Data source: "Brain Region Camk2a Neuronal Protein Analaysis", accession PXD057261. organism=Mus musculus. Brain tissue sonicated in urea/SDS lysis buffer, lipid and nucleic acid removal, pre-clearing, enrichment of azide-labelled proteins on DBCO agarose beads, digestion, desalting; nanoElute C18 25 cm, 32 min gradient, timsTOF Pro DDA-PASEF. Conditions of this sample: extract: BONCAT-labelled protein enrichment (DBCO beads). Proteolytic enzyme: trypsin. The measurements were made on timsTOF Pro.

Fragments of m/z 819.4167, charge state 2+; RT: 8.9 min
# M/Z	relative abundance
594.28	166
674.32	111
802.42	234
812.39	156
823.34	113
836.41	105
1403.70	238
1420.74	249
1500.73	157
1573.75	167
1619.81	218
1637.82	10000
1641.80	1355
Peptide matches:
#1 HVIEDEIKQNEQR | 90%
Modified residues: none
Calculated monoisotopic mass: 1636.8169 Da
Mass error: +1.2 ppm
Explained intensity: 80%
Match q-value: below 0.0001
Neutral mass: 1636.819 Da
Peak assignments:
- 674.32: y5
- 802.42: y6
- 594.28: b5
- 836.41: b7
- 1637.82: prec